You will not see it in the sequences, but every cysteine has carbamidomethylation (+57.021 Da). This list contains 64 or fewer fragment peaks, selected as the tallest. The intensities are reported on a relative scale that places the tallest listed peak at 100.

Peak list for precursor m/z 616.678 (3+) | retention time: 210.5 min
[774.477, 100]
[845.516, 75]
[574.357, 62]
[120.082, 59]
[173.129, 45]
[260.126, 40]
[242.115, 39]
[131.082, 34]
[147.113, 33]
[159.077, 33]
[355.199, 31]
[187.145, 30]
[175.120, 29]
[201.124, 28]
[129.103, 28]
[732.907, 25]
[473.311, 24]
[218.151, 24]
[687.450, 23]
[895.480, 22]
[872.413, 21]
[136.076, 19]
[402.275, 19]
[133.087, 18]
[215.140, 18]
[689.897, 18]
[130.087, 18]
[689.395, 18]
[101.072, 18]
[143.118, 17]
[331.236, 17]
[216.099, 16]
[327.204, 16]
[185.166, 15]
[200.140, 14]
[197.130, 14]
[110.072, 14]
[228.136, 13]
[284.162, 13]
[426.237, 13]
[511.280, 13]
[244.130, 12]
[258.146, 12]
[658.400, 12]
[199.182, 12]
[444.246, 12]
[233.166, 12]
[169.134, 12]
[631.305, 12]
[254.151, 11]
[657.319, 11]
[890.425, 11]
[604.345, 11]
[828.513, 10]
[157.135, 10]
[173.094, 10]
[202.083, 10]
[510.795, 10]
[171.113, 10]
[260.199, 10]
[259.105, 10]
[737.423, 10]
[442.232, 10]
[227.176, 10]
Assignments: y1 at 147.11 | y2 at 218.15 | y3 at 331.24 | y4 at 402.28 | y5 at 473.31 | y6 at 574.36 | y7 at 687.45 | y8 at 774.48 | y9 at 845.52 | b2 at 159.08 | b3 at 260.13 | b10 at 890.43 | y1-H2O at 129.10 | y1-NH3 at 130.09 | y2-H2O at 200.14 | y2-NH3 at 201.12 | b3-H2O at 242.12 | b4-H2O at 355.20 | b5-H2O at 442.23 | b8-H2O at 657.32 | b10-H2O at 872.41 | a2 at 131.08 | int(AT) at 173.09 | int(TL-CO) at 187.15 | int(TL-H2O) at 197.13 | int(TL) at 215.14 | int(TN) at 216.10 | int(NL) at 228.14 | int(TAA) at 244.13 | int(LSG) at 258.15 | int(AALA) at 327.20
Putative IDs:
* SATLSGSATNLASLTAALAK (prob. 99%)
Mods: none; Elemental formula: C78H138N22O29; Theoretical neutral mass: 1847.0000 Da; Protein's organism: Homo sapiens; Precursor neutral mass: 1847.012 Da

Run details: The sample material stems from Homo sapiens. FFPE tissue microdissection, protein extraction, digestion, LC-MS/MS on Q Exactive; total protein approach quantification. The sample: material: colorectal tissue, microdissected cells (FFPE); clinical group: cancer. Protein cleavage by trypsin. Fragmentation was carried out by HCD.